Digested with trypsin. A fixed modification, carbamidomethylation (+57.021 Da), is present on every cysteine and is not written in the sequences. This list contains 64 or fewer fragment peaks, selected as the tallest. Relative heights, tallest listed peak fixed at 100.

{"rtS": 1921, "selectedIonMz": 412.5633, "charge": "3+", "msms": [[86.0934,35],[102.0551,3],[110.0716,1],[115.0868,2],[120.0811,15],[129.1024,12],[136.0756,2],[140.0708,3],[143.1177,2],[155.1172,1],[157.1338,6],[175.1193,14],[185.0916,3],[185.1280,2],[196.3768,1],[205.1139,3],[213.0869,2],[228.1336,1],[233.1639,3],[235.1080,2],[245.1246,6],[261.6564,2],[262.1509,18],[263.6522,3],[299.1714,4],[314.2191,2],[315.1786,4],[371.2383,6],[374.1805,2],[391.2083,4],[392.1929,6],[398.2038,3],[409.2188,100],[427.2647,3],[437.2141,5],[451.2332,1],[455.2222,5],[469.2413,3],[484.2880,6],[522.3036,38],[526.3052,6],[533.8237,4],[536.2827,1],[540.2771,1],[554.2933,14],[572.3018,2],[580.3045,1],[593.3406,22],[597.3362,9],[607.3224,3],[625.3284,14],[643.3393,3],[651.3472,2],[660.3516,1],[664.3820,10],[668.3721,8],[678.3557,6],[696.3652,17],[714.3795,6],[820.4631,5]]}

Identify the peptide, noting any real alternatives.
ETGKGVAAIFSR
Chance of being right: 0.99
Competing matches: none close

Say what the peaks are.
a1 = 102.0551, immonium F = 120.0811, int. AI-CO = 157.1338, y1 = 175.1193, int. AI = 185.1280, y3++ = 205.1139, b2-H2O = 213.0869, int. GVA = 228.1336, int. FS = 235.1080, y2-NH3 = 245.1246, y4++ = 261.6564, y2 = 262.1509, int. GVAA = 299.1714, y3-H2O = 391.2083, y3-NH3 = 392.1929, b4-H2O = 398.2038, y3 = 409.2188, b5-H2O = 455.2222, y4 = 522.3036, b6-H2O = 554.2933, b6 = 572.3018, y5 = 593.3406, b7-H2O = 625.3284, b7 = 643.3393, y6 = 664.3820, b8-H2O = 696.3652, b8 = 714.3795, y8 = 820.4631

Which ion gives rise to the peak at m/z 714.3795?
The peak at m/z 714.3795 belongs to b8, i.e. the first 8 residues (ETGKGVAA), charge 1+.